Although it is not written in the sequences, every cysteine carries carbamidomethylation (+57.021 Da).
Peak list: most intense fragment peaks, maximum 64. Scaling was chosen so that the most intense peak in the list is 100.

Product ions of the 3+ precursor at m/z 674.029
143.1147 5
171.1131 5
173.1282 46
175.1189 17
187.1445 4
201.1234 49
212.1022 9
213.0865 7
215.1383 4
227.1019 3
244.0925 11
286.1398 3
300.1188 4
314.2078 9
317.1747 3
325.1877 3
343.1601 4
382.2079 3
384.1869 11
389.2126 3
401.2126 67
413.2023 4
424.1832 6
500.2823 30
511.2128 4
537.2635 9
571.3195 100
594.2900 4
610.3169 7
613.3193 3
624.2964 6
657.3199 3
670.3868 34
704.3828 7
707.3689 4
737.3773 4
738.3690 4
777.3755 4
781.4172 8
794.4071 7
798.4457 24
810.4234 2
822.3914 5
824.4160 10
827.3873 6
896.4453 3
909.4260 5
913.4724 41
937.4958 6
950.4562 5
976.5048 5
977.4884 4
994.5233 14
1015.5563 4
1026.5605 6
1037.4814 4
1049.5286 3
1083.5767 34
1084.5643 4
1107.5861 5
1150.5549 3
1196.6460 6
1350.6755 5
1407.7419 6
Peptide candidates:
1. TVISPDPNLGIDQVAVPER - 99%
Share of listed intensity explained: 85% | Taxon: Sordaria macrospora | Neutral mass: 2019.065 Da | Residues the ladder does not order: T1-V2, P5-D6, P7-N8, P17-E18
Ions assigned: 175.1189 is y1+, 401.2126 is y3+, 500.2823 is y4+, 571.3195 is y5+, 670.3868 is y6+, 798.4457 is y7+, 913.4724 is y8+, 1026.5605 is y9+, 1083.5767 is y10+, 704.3828 is y13++, 810.4234 is y15++, 201.1234 is b2+, 314.2078 is b3+, 613.3193 is b6+, 824.4160 is b8+, 937.4958 is b9+, 994.5233 is b10+, 1350.6755 is b13+, 384.1869 is y3-NH3+, 781.4172 is y7-NH3+, 896.4453 is y8-NH3+, 976.5048 is b10-H2O+, 977.4884 is b10-NH3+, 173.1282 is a2+, 171.1131 is internal-LG, 212.1022 is internal-PN, 213.0865 is internal-PD, 227.1019 is internal-PE, 244.0925 is internal-DQ, 286.1398 is internal-GID, 300.1188 is internal-SPD, 325.1877 is internal-PNL, 343.1601 is internal-DQV, 382.2079 is internal-PNLG, 413.2023 is internal-ISPD, 424.1832 is internal-PDPN, 537.2635 is internal-PDPNL, 594.2900 is internal-PDPNLG, 610.3169 is internal-PNLGID

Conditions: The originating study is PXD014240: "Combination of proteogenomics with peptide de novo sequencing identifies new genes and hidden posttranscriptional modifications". Derived from Sordaria macrospora. Conditions of this sample: strain: R19027 (wild type); genotype: wild type; genome: PRJNA391581; material: mycelium; time: 7 days; medium: BMM liquid medium; method: trypsin digestion, pH 8. Proteolytic enzyme: trypsin.